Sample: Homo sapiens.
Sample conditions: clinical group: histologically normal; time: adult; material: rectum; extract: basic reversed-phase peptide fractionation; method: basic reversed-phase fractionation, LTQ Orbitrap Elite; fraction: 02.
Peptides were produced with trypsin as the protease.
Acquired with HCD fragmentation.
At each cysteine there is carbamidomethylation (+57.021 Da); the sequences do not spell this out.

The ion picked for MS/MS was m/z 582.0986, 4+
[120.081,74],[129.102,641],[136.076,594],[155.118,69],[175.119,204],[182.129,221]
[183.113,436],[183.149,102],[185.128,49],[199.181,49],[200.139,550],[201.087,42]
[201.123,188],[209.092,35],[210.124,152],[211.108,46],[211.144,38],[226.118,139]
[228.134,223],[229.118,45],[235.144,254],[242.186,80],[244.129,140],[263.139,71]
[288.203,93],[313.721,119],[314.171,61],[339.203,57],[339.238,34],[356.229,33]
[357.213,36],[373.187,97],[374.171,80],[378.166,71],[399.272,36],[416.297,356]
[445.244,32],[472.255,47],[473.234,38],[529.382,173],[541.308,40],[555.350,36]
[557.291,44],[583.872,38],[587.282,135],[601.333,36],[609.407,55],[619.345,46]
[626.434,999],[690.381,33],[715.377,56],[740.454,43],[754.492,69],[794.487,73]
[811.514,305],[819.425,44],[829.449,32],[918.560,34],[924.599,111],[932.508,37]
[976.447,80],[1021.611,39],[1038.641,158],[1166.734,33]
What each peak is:
175.12  y1 +R
288.20  y2 +I
416.30  y3 +K
529.38  y4 +I
626.43  y5 +P
313.72  y5²⁺
754.49  y6 +Q
811.51  y7 +G
924.60  y8 +L
1038.64  y9 +N
1166.73  y10 +K
583.87  y10²⁺
740.45  y13²⁺ +AEL
918.56  y16²⁺ +DKL
228.13  b2 +QV
399.27  y3-NH3
609.41  y5-NH3
794.49  y7-NH3
1021.61  y9-NH3
210.12  b2-H2O
211.11  b2-NH3
373.19  b3-H2O
374.17  b3-NH3
472.26  b4-H2O
473.23  b4-NH3
587.28  b5-H2O
715.38  b6-H2O
829.45  b7-NH3
200.14  a2
183.15  internal PI-CO
185.13  internal LA
201.09  internal AE
211.14  internal PI
226.12  internal QP
235.14  internal VY-CO
242.19  internal KL
244.13  internal DK
263.14  internal VY
314.17  internal LAE
339.20  internal QPI
339.24  internal PIK
356.23  internal LKN
357.21  internal DKL
378.17  internal YVD
136.08  immonium Y
Candidate peptides:
* QVYVDKLAELKNLGQPIKIR (0.99)
Chemical formula: C106H181N29O29 | Intensity explained: 74% | Bond coverage: 13 of 19 | From protein: Heat shock 70 kDa protein 4 (HSPA4, P34932) | Protein positions: 669-688 | Taxon: Homo sapiens | Precursor neutral mass: 2324.365 Da